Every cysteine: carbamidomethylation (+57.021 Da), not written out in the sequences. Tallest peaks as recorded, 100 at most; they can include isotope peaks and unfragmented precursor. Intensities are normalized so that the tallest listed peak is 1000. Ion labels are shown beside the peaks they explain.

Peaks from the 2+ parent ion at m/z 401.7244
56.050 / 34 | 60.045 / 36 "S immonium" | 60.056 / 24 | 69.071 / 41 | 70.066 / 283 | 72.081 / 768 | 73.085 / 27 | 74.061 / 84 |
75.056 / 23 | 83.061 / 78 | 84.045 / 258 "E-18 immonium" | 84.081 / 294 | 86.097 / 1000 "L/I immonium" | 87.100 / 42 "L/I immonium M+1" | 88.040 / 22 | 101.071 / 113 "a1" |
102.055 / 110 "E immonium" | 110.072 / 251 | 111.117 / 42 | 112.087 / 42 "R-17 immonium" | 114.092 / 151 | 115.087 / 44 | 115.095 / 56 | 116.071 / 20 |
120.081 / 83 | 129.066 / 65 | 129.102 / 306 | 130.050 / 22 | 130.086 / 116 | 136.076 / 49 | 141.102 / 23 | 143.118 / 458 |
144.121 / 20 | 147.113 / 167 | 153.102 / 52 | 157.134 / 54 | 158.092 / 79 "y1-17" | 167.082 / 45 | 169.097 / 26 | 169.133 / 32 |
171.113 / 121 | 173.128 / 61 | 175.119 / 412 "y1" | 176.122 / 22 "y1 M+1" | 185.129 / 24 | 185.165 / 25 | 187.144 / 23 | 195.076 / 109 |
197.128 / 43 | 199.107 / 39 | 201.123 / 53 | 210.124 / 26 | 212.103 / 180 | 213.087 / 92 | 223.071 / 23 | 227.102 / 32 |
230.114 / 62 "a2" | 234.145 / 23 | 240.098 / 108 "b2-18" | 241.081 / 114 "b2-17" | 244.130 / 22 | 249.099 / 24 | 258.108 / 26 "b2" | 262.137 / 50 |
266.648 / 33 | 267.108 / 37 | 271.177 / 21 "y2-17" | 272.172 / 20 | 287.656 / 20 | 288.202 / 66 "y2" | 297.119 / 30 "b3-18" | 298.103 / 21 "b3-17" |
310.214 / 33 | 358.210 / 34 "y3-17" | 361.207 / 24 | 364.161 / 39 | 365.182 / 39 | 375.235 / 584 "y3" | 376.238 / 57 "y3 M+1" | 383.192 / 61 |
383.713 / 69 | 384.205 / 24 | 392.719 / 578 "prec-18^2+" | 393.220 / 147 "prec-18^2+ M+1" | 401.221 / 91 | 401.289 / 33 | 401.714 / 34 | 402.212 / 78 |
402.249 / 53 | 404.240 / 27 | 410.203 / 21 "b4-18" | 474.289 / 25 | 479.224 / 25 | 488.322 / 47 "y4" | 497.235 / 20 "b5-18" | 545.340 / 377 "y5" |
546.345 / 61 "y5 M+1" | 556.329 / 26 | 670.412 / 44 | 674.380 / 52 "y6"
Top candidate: QEGISIR
Assignment confidence: 99%
Chemical formula: C33H59N11O12 | Calculated mass: 801.4345 Da | Backbone bonds with an ion: 6 of 6 | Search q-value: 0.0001 | Order taken from the database: none

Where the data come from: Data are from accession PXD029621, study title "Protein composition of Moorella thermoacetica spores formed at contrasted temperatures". Sample: Moorella thermoacetica ATCC 39073. The sample: strain: ATCC 39073; material: spores; treatment: sporulation at 55 °C; medium: meat liver agar; extract: total spore protein extract. Protease: trypsin. Instrument: Exactive Plus; fragmentation: HCD.